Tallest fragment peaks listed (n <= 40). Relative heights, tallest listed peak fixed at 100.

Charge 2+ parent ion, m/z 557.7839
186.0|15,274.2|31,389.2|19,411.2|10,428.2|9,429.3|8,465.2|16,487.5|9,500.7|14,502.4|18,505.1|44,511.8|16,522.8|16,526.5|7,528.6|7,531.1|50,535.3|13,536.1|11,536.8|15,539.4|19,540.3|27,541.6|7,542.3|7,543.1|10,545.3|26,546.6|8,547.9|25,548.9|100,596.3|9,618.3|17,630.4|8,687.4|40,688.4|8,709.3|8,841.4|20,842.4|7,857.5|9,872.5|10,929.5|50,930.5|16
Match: [Carbamidomethyl]-GAGGQGQLDVR
ID confidence: weak, 60%
Peak assignments: 548.9 parent-H2O(2+); 929.5 y9; 687.4 y6; 274.2 y2; 841.4 b9; 389.2 y3; 502.4 y4; 930.5 y9 iso1; 465.2 y9(2+); 186.0 b2; 500.7 y10(2+); 872.5 y8; 411.2 b5-NH3; 428.2 b5; 596.3 b7-NH3; 709.3 b8-NH3; 688.4 y6 iso1; 630.4 y5; 842.4 b9 iso1

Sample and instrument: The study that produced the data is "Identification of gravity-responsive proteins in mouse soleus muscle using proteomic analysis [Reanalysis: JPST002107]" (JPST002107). Sampled organism(s): Mus musculus. The sample: strain: C57BL/6J; material: soleus muscle; treatment: hindlimb unloading. Protease: trypsin. MS instrument: LTQ Orbitrap Elite. Low-resolution MS/MS; allow 0.5 m/z on fragment masses.